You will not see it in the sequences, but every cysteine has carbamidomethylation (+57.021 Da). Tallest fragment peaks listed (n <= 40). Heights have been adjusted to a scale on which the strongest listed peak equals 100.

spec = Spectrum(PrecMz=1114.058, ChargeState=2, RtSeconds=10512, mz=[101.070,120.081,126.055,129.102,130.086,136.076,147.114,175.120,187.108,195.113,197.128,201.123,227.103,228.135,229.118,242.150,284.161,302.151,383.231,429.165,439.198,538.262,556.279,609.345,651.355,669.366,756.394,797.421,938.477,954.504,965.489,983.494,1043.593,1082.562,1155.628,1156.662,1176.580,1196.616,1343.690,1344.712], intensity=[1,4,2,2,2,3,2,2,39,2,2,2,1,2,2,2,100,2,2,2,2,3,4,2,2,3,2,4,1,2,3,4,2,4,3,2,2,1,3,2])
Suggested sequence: EGAAQVLQWVNFADSDIVPPA
Certainty: 99%
Elemental formula: C101H151N25O32 | Theoretical neutral mass: 2226.0957 Da | Intensity explained: 84% | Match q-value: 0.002 | Precursor neutral mass: 2226.101 Da | Termini: one end was not made by the enzyme | Residues the ladder does not order: E1-V6, A13-I17, P20-A21
Peak identities:
  101.070 immonium Q
  120.081 immonium F
  187.108 y2
  195.113 internal PP
  197.128 internal VP
  201.123 internal DI-CO
  228.135 internal QV
  229.118 internal DI
  242.150 internal LQ
  284.161 y3
  383.231 y4
  439.198 b5-H2O
  538.262 b6-H2O
  556.279 b6
  651.355 b7-H2O
  669.366 b7
  797.421 b8
  965.489 b9-H2O
  983.494 b9
  1082.562 b10
  1196.616 b11
  1343.690 b12

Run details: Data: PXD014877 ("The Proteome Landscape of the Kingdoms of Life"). Sample conditions: organism: Gallus gallus; fraction: high-pH fraction 7. Proteins were subjected to digestion with trypsin. Fragment spectra were generated by HCD and measured on Q Exactive.